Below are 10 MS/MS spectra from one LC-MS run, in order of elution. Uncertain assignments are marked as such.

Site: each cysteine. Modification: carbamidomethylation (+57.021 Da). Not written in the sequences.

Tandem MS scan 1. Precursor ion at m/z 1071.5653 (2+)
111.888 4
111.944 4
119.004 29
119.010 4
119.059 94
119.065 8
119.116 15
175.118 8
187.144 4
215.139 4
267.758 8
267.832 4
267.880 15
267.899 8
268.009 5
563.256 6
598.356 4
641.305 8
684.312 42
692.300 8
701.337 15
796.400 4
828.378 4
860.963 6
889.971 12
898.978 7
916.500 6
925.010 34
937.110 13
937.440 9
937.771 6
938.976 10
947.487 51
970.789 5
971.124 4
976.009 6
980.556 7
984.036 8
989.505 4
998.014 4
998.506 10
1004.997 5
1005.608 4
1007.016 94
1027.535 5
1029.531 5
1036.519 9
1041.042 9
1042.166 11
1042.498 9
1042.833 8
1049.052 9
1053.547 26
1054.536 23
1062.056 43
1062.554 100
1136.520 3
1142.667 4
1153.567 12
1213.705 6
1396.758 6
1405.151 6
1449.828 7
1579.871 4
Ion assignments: b5 563.256 | y10-18(2+) 598.356 | b6 692.300 | b15(2+) 889.971 | y16-17(2+) 916.500 | y16(2+) 925.010 | b16-17(2+) 938.976 | b16(2+) 947.487 | b17-17(2+) 989.505 | b17(2+) 998.014 | b17(2+) 13C 998.506 | y8 1005.608 | precursor-18(2+) 1062.056 | precursor-17(2+) 1062.554 | b10 1136.520 | y9 1142.667 | y10 1213.705 | y12 1449.828
Call: YEGGREHVAHLLFLRDTK isolated at M+1
Posterior probability: 0.99

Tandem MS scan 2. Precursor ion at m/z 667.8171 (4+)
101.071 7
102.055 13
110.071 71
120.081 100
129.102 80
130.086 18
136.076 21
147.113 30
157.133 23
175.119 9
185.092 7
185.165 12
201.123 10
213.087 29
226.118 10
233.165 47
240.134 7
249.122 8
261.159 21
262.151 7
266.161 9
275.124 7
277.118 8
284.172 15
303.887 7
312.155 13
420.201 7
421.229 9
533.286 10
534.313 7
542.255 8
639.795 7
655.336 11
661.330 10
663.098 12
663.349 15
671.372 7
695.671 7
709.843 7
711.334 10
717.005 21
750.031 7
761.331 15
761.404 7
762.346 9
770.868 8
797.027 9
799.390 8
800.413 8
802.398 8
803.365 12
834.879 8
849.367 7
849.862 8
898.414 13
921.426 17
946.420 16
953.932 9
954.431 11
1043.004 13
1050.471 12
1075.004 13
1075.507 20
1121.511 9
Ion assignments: immonium E 102.055 | immonium H 110.071 | immonium F 120.081 | y1-18 129.102 | y1-17 130.086 | immonium Y 136.076 | y1 147.113 | a2 233.165 | int FE-28 249.122 | b2 261.159 | y2-18 266.161 | int HH 275.124 | int FE 277.118 | y2 284.172 | y3 421.229 | y4 534.313 | y5 671.372 | y12(2+) 709.843 | y18(3+) 717.005 | y6 800.413 | b14(2+) 849.367 | b14(2+) 13C 849.862 | y16(2+) 953.932 | y16(2+) 13C 954.431 | y18(2+) 1075.004 | y18(2+) 13C 1075.507
Call: LFEENKGMYHFDADAVEHLHHK isolated at M+1
Posterior probability: 0.99

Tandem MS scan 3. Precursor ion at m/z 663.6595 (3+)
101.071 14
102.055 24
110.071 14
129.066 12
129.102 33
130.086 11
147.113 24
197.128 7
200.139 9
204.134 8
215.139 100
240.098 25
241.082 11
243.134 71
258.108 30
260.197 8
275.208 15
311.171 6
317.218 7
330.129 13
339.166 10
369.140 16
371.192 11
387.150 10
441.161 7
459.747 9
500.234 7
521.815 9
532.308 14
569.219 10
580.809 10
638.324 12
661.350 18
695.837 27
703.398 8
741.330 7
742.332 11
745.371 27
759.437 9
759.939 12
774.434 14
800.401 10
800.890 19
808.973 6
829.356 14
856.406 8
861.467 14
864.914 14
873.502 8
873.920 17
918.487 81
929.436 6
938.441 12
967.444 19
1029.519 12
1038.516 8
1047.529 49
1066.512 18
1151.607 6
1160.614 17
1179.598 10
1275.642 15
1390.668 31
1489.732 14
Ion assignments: immonium Q 101.071 | immonium E 102.055 | y1-18 129.102 | y1-17 130.086 | y1 147.113 | a2 215.139 | int EQ-18 240.098 | b2 243.134 | int EQ 258.108 | y2 275.208 | int VDD 330.129 | int EQQ[+0.9840]-18 369.140 | b3 371.192 | int EQQ[+0.9840] 387.150 | y8(2+) 459.747 | b4 500.234 | y4 532.308 | y10(2+) 580.809 | y11(2+) 638.324 | y5 661.350 | y12(2+) 695.837 | y13(2+) 745.371 | y6 774.434 | y14-18(2+) 800.890 | b7 829.356 | y7 861.467 | y15-18(2+) 864.914 | y15(2+) 873.920 | y8 918.487 | y16-18(2+) 929.436 | y16(2+) 938.441 | y9-18 1029.519 | y9 1047.529 | y10 1160.614 | y11 1275.642 | y12 1390.668 | y13 1489.732
Call: LEQQ[+0.9840]VDDLEGSLEQEKK
Posterior probability: 0.90
Alternative assignments: LEQ[+0.9840]QVDDLEGSLEQEKK 0.10

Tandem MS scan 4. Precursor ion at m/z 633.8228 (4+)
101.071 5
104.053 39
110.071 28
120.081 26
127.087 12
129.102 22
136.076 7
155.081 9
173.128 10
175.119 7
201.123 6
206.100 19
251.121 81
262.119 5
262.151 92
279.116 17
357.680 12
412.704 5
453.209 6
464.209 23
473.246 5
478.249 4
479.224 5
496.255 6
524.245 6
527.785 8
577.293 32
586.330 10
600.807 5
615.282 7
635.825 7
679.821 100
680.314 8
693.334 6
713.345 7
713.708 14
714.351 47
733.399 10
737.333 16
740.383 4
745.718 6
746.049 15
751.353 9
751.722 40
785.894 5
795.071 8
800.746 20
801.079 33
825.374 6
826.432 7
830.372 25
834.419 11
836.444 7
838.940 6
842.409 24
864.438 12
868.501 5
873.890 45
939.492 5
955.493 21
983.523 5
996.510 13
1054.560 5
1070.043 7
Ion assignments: immonium Q 101.071 | immonium M 104.053 | immonium H 110.071 | immonium F 120.081 | int PG-28 127.087 | int PG 155.081 | int LS-28 173.128 | y1 175.119 | int LS 201.123 | a2 251.121 | int FN 262.119 | y2 262.151 | b2 279.116 | y6(2+) 357.680 | y7-18(2+) 412.704 | int HLSD 453.209 | y4 464.209 | int NTTR 473.246 | y8(2+) 478.249 | y9(2+) 527.785 | y5 577.293 | y21(4+) 600.807 | y11(2+) 635.825 | y12(2+) 693.334 | y19(3+) 713.708 | y6 714.351 | b6 751.353 | y20(3+) 751.722 | y14(2+) 785.894 | y21(3+) 800.746 | y21(3+) 13C 801.079 | y15(2+) 834.419 | a7 836.444 | y7 842.409 | b7 864.438 | y8 955.493 | y9 1054.560
Call: MFNTTRIPGKDTDVLQHLSDSR isolated at M+1
Posterior probability: 0.99

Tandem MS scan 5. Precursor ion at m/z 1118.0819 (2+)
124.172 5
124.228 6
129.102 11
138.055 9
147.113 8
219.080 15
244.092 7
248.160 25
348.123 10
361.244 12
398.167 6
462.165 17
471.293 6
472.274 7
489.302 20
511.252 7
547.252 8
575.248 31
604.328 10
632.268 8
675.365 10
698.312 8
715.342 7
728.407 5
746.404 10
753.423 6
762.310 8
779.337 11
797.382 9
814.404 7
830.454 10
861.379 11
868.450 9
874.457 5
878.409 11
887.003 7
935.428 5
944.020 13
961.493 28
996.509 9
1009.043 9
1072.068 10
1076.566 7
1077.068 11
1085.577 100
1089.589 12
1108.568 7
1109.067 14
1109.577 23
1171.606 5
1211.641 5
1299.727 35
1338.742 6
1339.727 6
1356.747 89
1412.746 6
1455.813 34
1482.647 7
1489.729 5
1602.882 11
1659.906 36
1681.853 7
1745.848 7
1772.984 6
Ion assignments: y1-18 129.102 | y1 147.113 | b2 219.080 | int EN 244.092 | y2 248.160 | b3 348.123 | y3 361.244 | b4-64 398.167 | b4 462.165 | y4-18 471.293 | y4-17 472.274 | y4 489.302 | b5-64 511.252 | a5 547.252 | b5 575.248 | y5 604.328 | b6 632.268 | y6 675.365 | b7-64 715.342 | y14(2+) 728.407 | y7 746.404 | b7-17 762.310 | b7 779.337 | b8-64 814.404 | y16(2+) 830.454 | b8-17 861.379 | y8 874.457 | b8 878.409 | y17(2+) 887.003 | b9 935.428 | y18(2+) 944.020 | y9 961.493 | precursor-64(2+) 1085.577 | y10 1089.589 | precursor-18(2+) 1108.568 | precursor-17(2+) 1109.067 | precursor-17(2+) 13C 1109.577 | y12 1299.727 | y13-18 1338.742 | y13-17 1339.727 | y13 1356.747 | y14 1455.813 | y15 1602.882 | y16 1659.906 | b17-64 1681.853 | b17 1745.848 | y17 1772.984
Call: M[+15.9949]AENLGFVGPLKSQAADQITK isolated at M+1
Posterior probability: 0.99

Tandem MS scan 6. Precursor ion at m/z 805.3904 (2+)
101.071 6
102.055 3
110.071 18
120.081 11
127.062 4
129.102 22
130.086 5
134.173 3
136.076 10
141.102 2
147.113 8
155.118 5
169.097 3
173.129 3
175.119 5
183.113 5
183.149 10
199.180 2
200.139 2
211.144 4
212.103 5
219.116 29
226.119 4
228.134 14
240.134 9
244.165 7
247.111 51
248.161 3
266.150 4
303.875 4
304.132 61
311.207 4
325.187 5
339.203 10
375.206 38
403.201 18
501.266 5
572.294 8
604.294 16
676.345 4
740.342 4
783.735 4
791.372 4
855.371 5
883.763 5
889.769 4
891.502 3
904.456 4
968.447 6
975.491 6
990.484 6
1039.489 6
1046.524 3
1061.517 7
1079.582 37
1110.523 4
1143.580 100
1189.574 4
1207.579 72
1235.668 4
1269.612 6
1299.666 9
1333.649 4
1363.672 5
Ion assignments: y1 175.119 | b2-64 183.113 | a2 219.116 | b3-64 240.134 | b2 247.111 | b3 304.132 | int GVPA 325.187 | b4-64 339.203 | a4 375.206 | b4 403.201 | y11(2+) 604.294 | y6 740.342 | y7 855.371 | y8 968.447 | y9 1039.489 | y10 1110.523 | y11-18 1189.574 | y11 1207.579 | y13 1363.672
Call: M[+15.9949]VGVPAALDMM[+31.9898]LTGR
Posterior probability: 0.45
Alternative assignments: M[+15.9949]VGVPAALDM[+31.9898]MLTGR 0.40

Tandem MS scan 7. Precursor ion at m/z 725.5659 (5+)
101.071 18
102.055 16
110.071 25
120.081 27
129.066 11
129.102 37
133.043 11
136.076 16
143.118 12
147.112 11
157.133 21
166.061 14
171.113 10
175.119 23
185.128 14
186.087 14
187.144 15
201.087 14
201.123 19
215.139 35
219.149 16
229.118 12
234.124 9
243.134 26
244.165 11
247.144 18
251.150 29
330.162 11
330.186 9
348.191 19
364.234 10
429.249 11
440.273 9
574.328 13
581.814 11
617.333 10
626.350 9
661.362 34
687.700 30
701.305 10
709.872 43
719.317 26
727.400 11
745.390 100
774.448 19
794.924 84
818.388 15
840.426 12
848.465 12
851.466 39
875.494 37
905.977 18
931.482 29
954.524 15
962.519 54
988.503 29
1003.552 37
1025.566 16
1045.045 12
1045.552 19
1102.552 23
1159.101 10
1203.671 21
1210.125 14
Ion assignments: immonium Q 101.071 | immonium E 102.055 | immonium H 110.071 | int AG 129.066 | immonium C(cam) 133.043 | int VA-28 143.118 | int VA 171.113 | y1 175.119 | int GQ 186.087 | int AE 201.087 | int VT 201.123 | a2 215.139 | int LD 229.118 | b2 243.134 | b3 330.162 | y3 440.273 | y9(2+) 581.814 | y10(2+) 617.333 | y4 626.350 | b7-18 701.305 | y12(2+) 709.872 | b7 719.317 | y5 727.400 | y13(2+) 745.390 | y14(2+) 794.924 | b8 818.388 | y15(2+) 851.466 | y16(2+) 931.482 | y7 954.524 | y17(2+) 988.503 | y8 1025.566 | y18(2+) 1045.045 | y18(2+) 13C 1045.552 | y19(2+) 1102.552 | y20(2+) 1159.101
Call: IESSSSQVAEGQTLDLNCLVAGQAHAQVTWHKR isolated at M+3
Posterior probability: 0.99

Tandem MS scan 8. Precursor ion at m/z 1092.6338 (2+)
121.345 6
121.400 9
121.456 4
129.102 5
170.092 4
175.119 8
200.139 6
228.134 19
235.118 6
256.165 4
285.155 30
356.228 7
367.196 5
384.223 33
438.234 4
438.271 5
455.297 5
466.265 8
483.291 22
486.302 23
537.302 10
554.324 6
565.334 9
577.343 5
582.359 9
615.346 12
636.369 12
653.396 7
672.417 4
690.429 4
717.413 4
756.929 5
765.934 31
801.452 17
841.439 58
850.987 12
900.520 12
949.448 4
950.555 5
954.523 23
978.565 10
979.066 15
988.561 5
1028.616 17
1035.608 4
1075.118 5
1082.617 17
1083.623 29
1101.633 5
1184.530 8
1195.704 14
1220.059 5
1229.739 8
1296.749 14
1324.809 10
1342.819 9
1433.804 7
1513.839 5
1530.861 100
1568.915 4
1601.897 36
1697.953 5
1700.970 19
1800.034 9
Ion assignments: y1 175.119 | a2 200.139 | b2 228.134 | int PH 235.118 | int GVV 256.165 | b3 285.155 | a4 356.228 | b4-17 367.196 | b4 384.223 | a5 455.297 | b5-17 466.265 | b5 483.291 | y4 486.302 | b6-17 565.334 | int PHTLK 577.343 | b6 582.359 | y5 615.346 | b7-17 636.369 | b7 653.396 | int PHTLKL 690.429 | y12(2+) 717.413 | y13-18(2+) 756.929 | y13(2+) 765.934 | y14(2+) 801.452 | y7 841.439 | y15(2+) 850.987 | y16(2+) 900.520 | y8 954.523 | y18(2+) 978.565 | y18(2+) 13C 979.066 | b10 988.561 | y9 1082.617 | precursor-17(2+) 1083.623 | b11 1101.633 | y10 1195.704 | b12 1229.739 | y11 1296.749 | b13-18 1324.809 | b13 1342.819 | y12 1433.804 | y13-17 1513.839 | y13 1530.861 | b15 1568.915 | y14 1601.897 | b16 1697.953 | y15 1700.970 | y16 1800.034
Call: NLGVVVAPHTLKLPEEPITR isolated at M+1
Posterior probability: 0.99

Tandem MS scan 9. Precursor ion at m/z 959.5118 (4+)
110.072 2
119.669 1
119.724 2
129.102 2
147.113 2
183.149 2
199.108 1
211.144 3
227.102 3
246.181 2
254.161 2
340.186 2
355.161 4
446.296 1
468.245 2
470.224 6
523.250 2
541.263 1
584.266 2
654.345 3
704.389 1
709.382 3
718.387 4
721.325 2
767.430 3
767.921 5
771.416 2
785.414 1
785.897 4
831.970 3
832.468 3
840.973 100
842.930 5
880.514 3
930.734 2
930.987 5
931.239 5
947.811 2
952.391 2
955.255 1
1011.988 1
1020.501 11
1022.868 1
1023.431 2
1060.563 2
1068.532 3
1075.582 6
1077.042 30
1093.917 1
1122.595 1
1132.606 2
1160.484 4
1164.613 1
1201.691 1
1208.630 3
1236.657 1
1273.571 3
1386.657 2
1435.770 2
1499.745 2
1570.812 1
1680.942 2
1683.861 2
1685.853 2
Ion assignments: immonium H 110.072 | y1-18 129.102 | y1 147.113 | a2 183.149 | int PT 199.108 | b2 211.144 | int PE 227.102 | y2 246.181 | int PR 254.161 | b3 340.186 | int PEQ 355.161 | y4 446.296 | b4 468.245 | int PTGVD 470.224 | int PEQSV 541.263 | b6 654.345 | b7 767.430 | b14(2+) 785.414 | y14-18(2+) 831.970 | y14-17(2+) 832.468 | y14(2+) 840.973 | b8 880.514 | y33(4+) 930.734 | y33(4+) 13C 930.987 | y33(4+) 13C2 931.239 | y27(3+) 1022.868 | y28(3+) 1060.563 | b28(3+) 1068.532 | y19(2+) 1075.582 | b20(2+) 1077.042 | y30(3+) 1122.595 | y20(2+) 1132.606 | b11 1201.691 | y22(2+) 1236.657 | y14 1680.942 | b15 1683.861 | b30-17(2+) 1685.853
Call: IPEQSVLLLHACAHNPTGVDPRPEQWKEIATVVK isolated at M+2
Posterior probability: 0.90

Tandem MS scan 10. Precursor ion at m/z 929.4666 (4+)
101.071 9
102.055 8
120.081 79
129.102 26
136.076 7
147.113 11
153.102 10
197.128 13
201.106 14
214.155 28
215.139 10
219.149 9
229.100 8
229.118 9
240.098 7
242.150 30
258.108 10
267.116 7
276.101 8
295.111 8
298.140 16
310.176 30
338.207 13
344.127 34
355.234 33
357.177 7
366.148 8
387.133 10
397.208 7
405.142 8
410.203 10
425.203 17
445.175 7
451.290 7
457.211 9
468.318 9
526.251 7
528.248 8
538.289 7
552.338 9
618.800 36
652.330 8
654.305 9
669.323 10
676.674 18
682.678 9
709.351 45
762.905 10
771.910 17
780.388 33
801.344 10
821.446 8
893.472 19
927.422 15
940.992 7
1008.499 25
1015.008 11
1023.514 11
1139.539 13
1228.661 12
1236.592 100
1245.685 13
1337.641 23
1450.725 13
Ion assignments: a1 101.071 | immonium E 102.055 | immonium F 120.081 | y1-18 129.102 | immonium Y 136.076 | y1 147.113 | int LT-18 197.128 | int PM-28 201.106 | a2 214.155 | int LT 215.139 | int PM 229.100 | int EV 229.118 | int EQ-18 240.098 | b2 242.150 | int EQ 258.108 | int M[+15.9949]F-28 267.116 | int QM[+15.9949] 276.101 | int M[+15.9949]F 295.111 | int PAE 298.140 | y2 310.176 | b3-17 338.207 | int PMD 344.127 | b3 355.234 | int VEQ 357.177 | int M[+15.9949]FA 366.148 | int EQM[+15.9949]-18 387.133 | int PAEV 397.208 | int EQM[+15.9949] 405.142 | y3 425.203 | int TPMD 445.175 | b4-17 451.290 | int PMDL 457.211 | b4 468.318 | int PAEVE 526.251 | int PMDLA 528.248 | y4 538.289 | b5-17 552.338 | y11(2+) 618.800 | y5 652.330 | int PAEVEQ 654.305 | y12(2+) 669.323 | y6 709.351 | b14-18(2+) 762.905 | b14(2+) 771.910 | y7 780.388 | b15(2+) 821.446 | y8 893.472 | b17-18(2+) 940.992 | y9 1008.499 | b18-17(2+) 1015.008 | b18(2+) 1023.514 | y10 1139.539 | b11-17 1228.661 | y11 1236.592 | b11 1245.685 | y12 1337.641 | y13 1450.725
Call: QLLLTQADKFSPAEVEQM[+15.9949]FALTPMDLAGNIDYK isolated at M+1
Posterior probability: 0.99

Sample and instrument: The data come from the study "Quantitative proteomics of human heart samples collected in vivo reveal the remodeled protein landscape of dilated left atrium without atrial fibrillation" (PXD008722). Species sampled: Homo sapiens. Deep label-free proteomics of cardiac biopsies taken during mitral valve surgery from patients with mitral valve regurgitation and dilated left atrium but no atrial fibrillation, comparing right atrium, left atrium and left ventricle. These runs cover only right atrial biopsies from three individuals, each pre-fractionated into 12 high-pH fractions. Recorded for this sample: material: right atrium biopsy; clinical group: mitral valve regurgitation; fraction: 5. Enzymatic digestion was performed using trypsin. Spectra were acquired by HCD fragmentation; the instrument was Q Exactive.